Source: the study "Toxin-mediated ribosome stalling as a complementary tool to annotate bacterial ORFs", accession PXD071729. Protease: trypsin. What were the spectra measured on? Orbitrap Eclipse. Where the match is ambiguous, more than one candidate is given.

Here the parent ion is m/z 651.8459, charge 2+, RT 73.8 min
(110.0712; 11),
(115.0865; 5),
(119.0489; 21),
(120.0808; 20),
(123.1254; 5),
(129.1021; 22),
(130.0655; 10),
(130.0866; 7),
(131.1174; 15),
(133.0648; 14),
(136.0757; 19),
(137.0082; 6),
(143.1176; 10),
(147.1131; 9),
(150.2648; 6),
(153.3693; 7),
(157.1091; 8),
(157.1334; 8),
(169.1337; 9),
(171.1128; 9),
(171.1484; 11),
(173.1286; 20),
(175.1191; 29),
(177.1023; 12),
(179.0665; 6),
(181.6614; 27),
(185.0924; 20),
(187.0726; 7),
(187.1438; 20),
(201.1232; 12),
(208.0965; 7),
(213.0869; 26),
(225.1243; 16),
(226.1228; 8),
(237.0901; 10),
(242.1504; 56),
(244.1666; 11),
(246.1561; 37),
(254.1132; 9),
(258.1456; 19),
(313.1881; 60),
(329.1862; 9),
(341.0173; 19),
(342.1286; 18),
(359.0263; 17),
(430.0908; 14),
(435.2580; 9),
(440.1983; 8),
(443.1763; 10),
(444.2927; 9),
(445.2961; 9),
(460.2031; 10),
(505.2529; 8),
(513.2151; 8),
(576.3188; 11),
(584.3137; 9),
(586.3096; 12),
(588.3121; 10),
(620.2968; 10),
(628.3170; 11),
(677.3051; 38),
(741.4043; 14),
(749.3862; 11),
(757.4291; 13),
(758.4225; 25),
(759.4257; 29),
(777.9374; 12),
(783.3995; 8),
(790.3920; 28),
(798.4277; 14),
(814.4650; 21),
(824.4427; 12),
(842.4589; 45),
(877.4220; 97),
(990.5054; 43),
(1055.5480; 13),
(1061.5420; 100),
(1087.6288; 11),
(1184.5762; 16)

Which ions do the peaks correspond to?
175.12 y1 +R
246.16 y2 +A
677.31 y6
790.39 y7 +L
877.42 y8 +S
990.51 y9 +I
1061.54 y10 +A
242.15 b2 +IQ
313.19 b3 +A
157.11 y1-H2O
225.12 b2-NH3
258.15 internal-SLG

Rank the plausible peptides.
IQAISLGC(cam)VDAR
Estimated probability: 99%

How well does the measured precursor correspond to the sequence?
+0.8 ppm, based on a calculated m/z of 651.8454.